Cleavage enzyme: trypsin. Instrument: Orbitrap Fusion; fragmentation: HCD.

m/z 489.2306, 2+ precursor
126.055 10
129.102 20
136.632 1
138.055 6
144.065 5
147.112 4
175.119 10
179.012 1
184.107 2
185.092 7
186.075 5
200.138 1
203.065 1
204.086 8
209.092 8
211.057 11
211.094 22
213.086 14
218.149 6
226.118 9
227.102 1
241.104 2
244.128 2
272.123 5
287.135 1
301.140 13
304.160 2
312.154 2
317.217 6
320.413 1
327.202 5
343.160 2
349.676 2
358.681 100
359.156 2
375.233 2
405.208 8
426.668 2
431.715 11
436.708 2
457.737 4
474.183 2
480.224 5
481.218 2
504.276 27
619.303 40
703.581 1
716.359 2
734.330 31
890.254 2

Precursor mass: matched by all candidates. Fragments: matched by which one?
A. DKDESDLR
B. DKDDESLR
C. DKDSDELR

It's B: DKDDESLR. How many b and y ions match? 6 for A, 9 for B and 6 for C.

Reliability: 0.99
Assignments:
y1 175.119
b2-H2O 226.118
b2-NH3 227.102
b2 244.128
b3 359.156
y3 375.233
y7²⁺ 431.715
b4 474.183
p-H2O²⁺ 480.224
y4 504.276
y5 619.303
y6 734.330